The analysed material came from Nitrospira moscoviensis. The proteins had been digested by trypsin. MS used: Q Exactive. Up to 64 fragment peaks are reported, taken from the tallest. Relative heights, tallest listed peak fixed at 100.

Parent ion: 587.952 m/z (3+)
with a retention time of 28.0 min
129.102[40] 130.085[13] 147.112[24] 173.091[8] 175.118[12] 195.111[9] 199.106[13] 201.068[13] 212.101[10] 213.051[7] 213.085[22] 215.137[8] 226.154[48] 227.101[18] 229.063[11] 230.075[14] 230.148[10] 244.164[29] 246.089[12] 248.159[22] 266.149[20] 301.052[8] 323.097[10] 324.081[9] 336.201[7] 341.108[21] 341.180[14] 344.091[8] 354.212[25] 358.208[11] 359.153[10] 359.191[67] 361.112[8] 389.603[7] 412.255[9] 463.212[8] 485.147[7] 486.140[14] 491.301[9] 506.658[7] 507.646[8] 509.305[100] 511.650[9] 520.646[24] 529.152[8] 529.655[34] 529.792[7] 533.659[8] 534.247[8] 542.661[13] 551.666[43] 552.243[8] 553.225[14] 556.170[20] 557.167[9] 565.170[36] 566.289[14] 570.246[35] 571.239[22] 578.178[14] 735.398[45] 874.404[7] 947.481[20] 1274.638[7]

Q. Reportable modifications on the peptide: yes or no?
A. None to report.

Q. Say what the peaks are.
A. 509.305 y(5) | 226.154 y(2)-18 | 735.398 y(7) | 129.102 y(1)-18 | 244.164 y(2) | 354.212 internal PKQ | 147.112 y(1) | 947.481 y(9) | 266.149 internal PPA | 566.289 internal PKQPD | 130.085 y(1)-17 | 246.089 b(2) | 229.063 b(2)-17 | 412.255 y(4) | 344.091 b(3)-17 | 361.112 b(3)

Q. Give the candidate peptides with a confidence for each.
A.
- MNDTPKQPDPEPPAPK (99%)